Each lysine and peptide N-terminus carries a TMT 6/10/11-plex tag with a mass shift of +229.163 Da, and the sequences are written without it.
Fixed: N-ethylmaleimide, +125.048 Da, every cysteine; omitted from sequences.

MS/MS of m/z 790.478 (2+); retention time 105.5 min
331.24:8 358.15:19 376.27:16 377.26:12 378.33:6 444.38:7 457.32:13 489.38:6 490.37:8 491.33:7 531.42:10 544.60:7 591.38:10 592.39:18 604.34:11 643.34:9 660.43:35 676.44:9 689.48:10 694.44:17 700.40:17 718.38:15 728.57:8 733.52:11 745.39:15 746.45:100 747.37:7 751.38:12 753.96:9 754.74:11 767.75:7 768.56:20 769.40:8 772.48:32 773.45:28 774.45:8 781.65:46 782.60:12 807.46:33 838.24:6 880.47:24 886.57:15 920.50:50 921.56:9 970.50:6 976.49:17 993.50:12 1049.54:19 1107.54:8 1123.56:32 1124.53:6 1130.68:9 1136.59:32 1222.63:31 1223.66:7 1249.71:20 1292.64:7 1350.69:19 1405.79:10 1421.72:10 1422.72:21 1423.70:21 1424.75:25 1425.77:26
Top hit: TLSYLLPLFQR
Posterior probability: 99%
Molecular formula: C73[13C]4H123N16[15N]O18
Matched intensity: 35%
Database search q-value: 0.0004
Source protein: Probable ATP-dependent RNA helicase DDX28 (Ddx28, Q9CWT6)
Position in protein: 179-189
Organism: Mus musculus
Neutral mass: 1578.941 Da
Fragment annotation: 920.50 b6 | 781.65 parent-H2O²⁺ | 660.43 y5 | 807.46 b5 | 1136.59 y9 | 773.45 y6 | 1249.71 y10 | 1049.54 y8 | 694.44 b4 | 886.57 y7 | 531.42 b3 | 1405.79 b10 | 921.56 b6+i | 643.34 y5-NH3 | 676.44 b4-H2O | 1130.68 b8 | 331.24 b1 | 774.45 y6+i | 444.38 b2

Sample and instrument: Sample: Mus musculus. The sample was digested using trypsin. MS/MS on LTQ Orbitrap Velos, fragmentation by CID. Expect fragment mass errors of up to 0.5 m/z.